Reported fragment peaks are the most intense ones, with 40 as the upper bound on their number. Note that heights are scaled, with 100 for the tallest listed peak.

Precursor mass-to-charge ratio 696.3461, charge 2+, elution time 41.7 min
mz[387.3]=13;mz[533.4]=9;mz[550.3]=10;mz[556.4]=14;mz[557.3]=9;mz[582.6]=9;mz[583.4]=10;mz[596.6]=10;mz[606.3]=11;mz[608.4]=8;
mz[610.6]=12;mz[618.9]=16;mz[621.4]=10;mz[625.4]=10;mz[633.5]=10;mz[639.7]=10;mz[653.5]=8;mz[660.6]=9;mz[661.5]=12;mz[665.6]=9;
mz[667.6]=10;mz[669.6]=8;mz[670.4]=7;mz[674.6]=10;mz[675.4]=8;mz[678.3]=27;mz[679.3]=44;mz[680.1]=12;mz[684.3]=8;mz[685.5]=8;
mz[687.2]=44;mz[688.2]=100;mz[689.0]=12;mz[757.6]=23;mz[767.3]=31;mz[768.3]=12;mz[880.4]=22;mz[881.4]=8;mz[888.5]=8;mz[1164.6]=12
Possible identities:
#1 VQNGLLGC[Carbamidomethyl]YPDR (leaning)
Peaks accounted for:
m/z 387.3: y3
m/z 550.3: y4
m/z 608.4: b6-NH3
m/z 625.4: b6
m/z 687.2: p-H2O(2+)
m/z 688.2: p-NH3(2+)
m/z 767.3: y6
m/z 768.3: y6 13C
m/z 880.4: y7
m/z 881.4: y7 13C
m/z 1164.6: y10

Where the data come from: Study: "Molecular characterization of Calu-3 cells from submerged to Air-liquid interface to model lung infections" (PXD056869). Origin (species): Homo sapiens. Conditions of this sample: strain: Calu-3; material: lung epithelial cells. The proteins underwent trypsin digestion. Fragmentation: CID; instrument: LTQ Orbitrap Velos. Low-resolution MS/MS; allow 0.5 m/z on fragment masses.